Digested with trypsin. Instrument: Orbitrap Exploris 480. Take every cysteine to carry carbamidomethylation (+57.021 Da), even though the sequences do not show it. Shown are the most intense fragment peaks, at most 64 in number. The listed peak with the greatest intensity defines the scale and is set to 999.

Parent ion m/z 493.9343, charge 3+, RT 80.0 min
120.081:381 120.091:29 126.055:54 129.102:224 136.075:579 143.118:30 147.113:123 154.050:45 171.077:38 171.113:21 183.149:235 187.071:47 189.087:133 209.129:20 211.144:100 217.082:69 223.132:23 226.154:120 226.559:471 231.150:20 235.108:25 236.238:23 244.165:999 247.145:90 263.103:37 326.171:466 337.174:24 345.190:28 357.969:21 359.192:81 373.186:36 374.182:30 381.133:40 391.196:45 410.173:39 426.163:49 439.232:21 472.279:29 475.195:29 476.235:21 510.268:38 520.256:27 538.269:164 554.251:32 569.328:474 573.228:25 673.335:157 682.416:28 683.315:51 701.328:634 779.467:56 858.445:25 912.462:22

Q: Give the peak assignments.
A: y2 (244.165), b5 (701.328), Y immonium (136.075), y5 (569.328), int. PLD (326.171), F immonium (120.081), int. PL-CO (183.149), y1-H2O (129.102), b4 (538.269), a5 (673.335), y1 (147.113), y2-H2O (226.154), int. PL (211.144), y3 (359.192), y7 (779.467), b5-H2O (683.315), int. DFY (426.163), b3 (391.196), int. FDF (410.173), a4 (510.268), int. FD (263.103), b3-H2O (373.186), y4 (472.279), y6 (682.416), b4-H2O (520.256), int. FD-CO (235.108)

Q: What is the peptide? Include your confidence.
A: {"KFDFYPLPLDPK": "99%"}

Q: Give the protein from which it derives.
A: ABC-type sugar transport system, periplasmic component (Ferpe_0452, H9UAP9), residues 283 to 294.

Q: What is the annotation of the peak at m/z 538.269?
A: m/z: 538.269 | Ion: b4 | Description: the first 4 residues (KFDF), charge 1+